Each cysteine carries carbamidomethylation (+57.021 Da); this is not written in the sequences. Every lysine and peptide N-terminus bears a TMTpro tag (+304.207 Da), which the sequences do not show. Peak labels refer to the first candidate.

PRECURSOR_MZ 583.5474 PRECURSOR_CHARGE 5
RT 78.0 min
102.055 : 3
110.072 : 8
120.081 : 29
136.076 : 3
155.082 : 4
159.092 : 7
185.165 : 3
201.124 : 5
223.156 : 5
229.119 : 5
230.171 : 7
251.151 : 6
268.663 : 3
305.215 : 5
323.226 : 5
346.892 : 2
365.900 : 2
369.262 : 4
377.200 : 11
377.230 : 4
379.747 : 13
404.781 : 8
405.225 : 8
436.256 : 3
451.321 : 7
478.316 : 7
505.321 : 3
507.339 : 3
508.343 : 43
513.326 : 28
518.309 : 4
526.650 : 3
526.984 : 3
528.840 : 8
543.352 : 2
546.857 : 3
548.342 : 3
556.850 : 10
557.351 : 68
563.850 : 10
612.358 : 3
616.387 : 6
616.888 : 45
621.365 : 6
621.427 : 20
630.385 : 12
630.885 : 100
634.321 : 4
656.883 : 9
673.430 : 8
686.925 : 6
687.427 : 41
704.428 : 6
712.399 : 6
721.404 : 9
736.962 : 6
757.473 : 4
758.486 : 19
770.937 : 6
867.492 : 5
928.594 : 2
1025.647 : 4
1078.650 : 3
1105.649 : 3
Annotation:
* 451.321 = y1 +K
* 508.343 = y2 +G
* 621.427 = y3 +I
* 758.486 = y4 +H
* 379.747 = y4++
* 928.594 = y6 +GI
* 1025.647 = y7 +P
* 513.326 = y7++
* 563.850 = y8++ +T
* 621.365 = y9++ +D
* 656.883 = y10++ +A
* 721.404 = y11++ +E
* 770.937 = y12++ +V
* 369.262 = b1++ +K
* 404.781 = b2++ +A
* 478.316 = b3++ +F
* 528.840 = b4++ +T
* 557.351 = b5++ +G
* 630.885 = b6++ +F
* 687.427 = b7++ +I
* 736.962 = b8++ +V
* 612.358 = y9-H2O++
* 712.399 = y11-H2O++
* 548.342 = b5-H2O++
* 155.082 = internal-PG
* 201.124 = internal-VE-CO
* 223.156 = internal-IH-CO
* 229.119 = internal-VE
* 251.151 = internal-IH
* 405.225 = internal-PGIH
* 518.309 = internal-PGIHI
* 102.055 = imm E
* 110.072 = imm H
* 120.081 = imm F
* 305.215 = intact tag
Peptide matches:
1) KAFTGFIVEADTPGIHIGK: 99%
Modifications: only the fixed ones
Theoretical neutral mass: 2912.6945 Da
Error: +2.1 ppm
Backbone bonds with an ion: 17 of 18
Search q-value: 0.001
From protein: Medium-chain specific acyl-CoA dehydrogenase, mitochondrial (Acadm, P45952)
Position in protein: 217-235
Species: Mus musculus
Termini: one end was not made by the enzyme

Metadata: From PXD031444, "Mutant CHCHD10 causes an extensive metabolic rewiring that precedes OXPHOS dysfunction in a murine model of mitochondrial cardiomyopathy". The origin of the sample is Mus musculus. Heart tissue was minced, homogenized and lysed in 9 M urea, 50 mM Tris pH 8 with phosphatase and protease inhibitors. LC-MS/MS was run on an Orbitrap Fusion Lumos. Sample conditions: material: heart. Digestion of the proteins employed trypsin. Recorded with HCD fragmentation (instrument: Orbitrap Fusion Lumos).